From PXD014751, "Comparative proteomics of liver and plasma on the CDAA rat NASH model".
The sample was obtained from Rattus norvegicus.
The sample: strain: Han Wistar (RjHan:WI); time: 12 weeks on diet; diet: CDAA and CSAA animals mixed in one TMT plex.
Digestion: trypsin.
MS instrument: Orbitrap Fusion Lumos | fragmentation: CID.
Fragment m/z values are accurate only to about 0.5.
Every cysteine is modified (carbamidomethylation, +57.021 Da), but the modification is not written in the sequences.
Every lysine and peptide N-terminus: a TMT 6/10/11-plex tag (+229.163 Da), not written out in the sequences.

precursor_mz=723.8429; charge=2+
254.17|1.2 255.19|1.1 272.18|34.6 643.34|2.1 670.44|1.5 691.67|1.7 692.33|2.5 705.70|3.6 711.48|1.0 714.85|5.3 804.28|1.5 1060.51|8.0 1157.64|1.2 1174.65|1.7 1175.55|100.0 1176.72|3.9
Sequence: HFESQSDDPR (high)
Formula: C58[13C]4H92N17[15N]O22 | Precursor mass error: -1.8 ppm | Explained intensity: 91% | Backbone bonds with an ion: 3 of 9 | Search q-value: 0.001 | Order not fixed by the main ion series: H1-E3, S4-D7, P9-R10
Assignments:
y2-H2O	254.17
y2	272.18
b3	643.34
precursor-H2O++	714.85
b7	1060.51
b8	1175.55
b8 iso1	1176.72